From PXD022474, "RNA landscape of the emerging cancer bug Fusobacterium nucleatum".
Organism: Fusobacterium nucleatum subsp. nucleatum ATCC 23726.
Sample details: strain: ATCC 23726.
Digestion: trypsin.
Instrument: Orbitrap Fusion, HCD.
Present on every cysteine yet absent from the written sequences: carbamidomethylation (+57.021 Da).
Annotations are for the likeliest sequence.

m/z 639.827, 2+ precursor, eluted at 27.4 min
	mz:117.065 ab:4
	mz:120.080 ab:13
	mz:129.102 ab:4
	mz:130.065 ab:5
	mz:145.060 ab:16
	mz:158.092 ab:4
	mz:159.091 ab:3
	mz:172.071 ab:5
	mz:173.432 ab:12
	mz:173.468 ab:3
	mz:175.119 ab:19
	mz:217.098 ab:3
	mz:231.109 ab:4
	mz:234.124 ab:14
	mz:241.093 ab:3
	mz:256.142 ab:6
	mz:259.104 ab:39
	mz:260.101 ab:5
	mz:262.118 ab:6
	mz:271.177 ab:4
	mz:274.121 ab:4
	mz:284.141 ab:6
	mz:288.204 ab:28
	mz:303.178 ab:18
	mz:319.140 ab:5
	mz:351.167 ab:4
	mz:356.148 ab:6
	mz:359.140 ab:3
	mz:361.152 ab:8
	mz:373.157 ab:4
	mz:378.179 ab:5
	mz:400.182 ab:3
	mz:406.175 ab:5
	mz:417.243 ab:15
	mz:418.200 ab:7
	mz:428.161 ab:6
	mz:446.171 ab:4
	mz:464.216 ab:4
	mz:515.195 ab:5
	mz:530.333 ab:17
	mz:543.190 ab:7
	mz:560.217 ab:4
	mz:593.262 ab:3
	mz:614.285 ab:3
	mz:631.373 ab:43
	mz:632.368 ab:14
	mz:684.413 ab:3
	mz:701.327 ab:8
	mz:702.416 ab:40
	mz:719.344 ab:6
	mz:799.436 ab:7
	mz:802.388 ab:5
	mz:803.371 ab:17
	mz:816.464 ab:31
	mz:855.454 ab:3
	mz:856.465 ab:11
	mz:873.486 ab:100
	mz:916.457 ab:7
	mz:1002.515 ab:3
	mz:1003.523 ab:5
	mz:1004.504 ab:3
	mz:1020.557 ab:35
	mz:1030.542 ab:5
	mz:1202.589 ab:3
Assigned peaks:
y1 +R: 175.119
y2 +L: 288.204
y3 +E: 417.243
y4 +L: 530.333
y5 +T: 631.373
y6 +A: 702.416
y7 +N: 816.464
y8 +G: 873.486
y9 +F: 1020.557
b2 +SG: 145.060
b3 +N: 259.104
b4 +F: 406.175
y1-NH3: 158.092
y2-NH3: 271.177
y6-H2O: 684.413
y7-NH3: 799.436
y8-H2O: 855.454
y8-NH3: 856.465
y9-NH3: 1003.523
b3-H2O: 241.093
b5-NH3: 446.171
b6-NH3: 560.217
a2: 117.065
a3: 231.109
a4: 378.179
internal GN: 172.071
internal NF-CO: 234.124
internal NF: 262.118
internal GNF: 319.140
imm(F): 120.080
Best candidate: SGNFGNATLELR
P(correct): 0.99
Monoisotopic mass: 1277.6364 Da
Backbone bonds with an ion: 10 of 11
Order not fixed by the main ion series: S1-G2